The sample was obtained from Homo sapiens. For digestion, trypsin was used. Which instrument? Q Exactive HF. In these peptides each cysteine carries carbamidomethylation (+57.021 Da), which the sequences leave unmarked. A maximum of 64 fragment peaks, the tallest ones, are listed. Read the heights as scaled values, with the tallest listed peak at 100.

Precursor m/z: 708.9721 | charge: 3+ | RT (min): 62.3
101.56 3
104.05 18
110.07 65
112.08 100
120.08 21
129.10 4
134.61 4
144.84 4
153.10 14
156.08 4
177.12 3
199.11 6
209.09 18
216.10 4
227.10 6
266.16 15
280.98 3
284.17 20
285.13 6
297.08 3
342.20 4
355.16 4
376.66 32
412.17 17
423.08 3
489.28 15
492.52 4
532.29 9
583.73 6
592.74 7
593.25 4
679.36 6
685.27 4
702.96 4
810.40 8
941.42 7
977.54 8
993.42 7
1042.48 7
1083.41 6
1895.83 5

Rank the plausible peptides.
[+42.0106]-PSQMEHAMETMMFTFHK
Estimated probability: 99%

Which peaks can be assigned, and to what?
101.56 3 none
104.05 18 immonium M
110.07 65 immonium H
112.08 100 a1
120.08 21 immonium F
129.10 4 y1-H2O
134.61 4 none
144.84 4 none
153.10 14 none
156.08 4 none
177.12 3 none
199.11 6 a2
209.09 18 b2-H2O
216.10 4 internal SQ
227.10 6 b2
266.16 15 y2-H2O
280.98 3 none
284.17 20 y2
285.13 6 internal FH
297.08 3 none
342.20 4 none
355.16 4 b3
376.66 32 b6++
412.17 17 b7++
423.08 3 none
489.28 15 none
492.52 4 none
532.29 9 y4
583.73 6 b10-H2O++
592.74 7 b10++
593.25 4 none
679.36 6 y5
685.27 4 none
702.96 4 precursor-H2O+++
810.40 8 y6
941.42 7 y7
977.54 8 none
993.42 7 y16++
1042.48 7 y8
1083.41 6 b9
1895.83 5 none

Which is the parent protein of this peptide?
Protein S100-A10 (S100A10, P60903), residues 2 to 18.

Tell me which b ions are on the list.
b2, b3, b6, b7, b9 and b10.